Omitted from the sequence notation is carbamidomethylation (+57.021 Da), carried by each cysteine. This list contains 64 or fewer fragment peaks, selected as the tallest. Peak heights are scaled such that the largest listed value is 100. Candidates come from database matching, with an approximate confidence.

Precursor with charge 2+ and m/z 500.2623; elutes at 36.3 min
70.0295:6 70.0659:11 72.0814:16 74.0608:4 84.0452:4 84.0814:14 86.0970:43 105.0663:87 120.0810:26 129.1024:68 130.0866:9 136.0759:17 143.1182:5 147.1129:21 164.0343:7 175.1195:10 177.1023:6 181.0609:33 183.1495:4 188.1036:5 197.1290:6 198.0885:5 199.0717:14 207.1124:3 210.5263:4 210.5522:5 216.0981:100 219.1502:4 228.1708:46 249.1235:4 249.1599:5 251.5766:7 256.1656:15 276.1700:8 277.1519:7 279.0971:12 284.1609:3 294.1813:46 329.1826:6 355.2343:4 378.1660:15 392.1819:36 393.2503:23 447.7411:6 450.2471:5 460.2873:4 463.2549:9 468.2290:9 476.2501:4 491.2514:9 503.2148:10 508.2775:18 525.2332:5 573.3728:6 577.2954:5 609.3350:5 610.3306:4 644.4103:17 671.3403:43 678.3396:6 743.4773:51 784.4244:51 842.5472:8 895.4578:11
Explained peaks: 147.1129 [y1]; 294.1813 [y2]; 393.2503 [y3]; 508.2775 [y4]; 671.3403 [y5]; 784.4244 [y6]; 216.0981 [b2]; 329.1826 [b3]; 129.1024 [y1-H2O]; 130.0866 [y1-NH3]; 276.1700 [y2-H2O]; 277.1519 [y2-NH3]; 895.4578 [y7-NH3]; 447.7411 [y7-H2O++]; 198.0885 [b2-H2O]; 199.0717 [b2-NH3]; 188.1036 [a2]; 491.2514 [parent-H2O++]; 279.0971 [internal YD]; 378.1660 [internal YDV]; 392.1819 [internal IYD]; 525.2332 [internal YDVF]; 72.0814 [immonium V]; 84.0452 [immonium Q-NH3]; 84.0814 [immonium K-NH3]; 86.0970 [immonium L/I]; 120.0810 [immonium F]; 136.0759 [immonium Y]
Suggested sequence: SQIYDVFK
Confidence in the match: high
Close rivals: none
Modified residues: none | Molecular formula: C47H70N10O14 | Backbone bonds with an ion: 6 of 7 | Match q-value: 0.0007 | Protein match: RNA helicase (TGGT1_250770, A0A125YLG0) | Protein positions: 200-207 | Species: Toxoplasma gondii

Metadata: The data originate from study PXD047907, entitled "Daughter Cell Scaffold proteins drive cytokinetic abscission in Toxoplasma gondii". Sample organism: Toxoplasma gondii GT1. Conditions of this sample: material: tachyzoites. Proteins were digested with trypsin. Acquisition instrument: Q Exactive.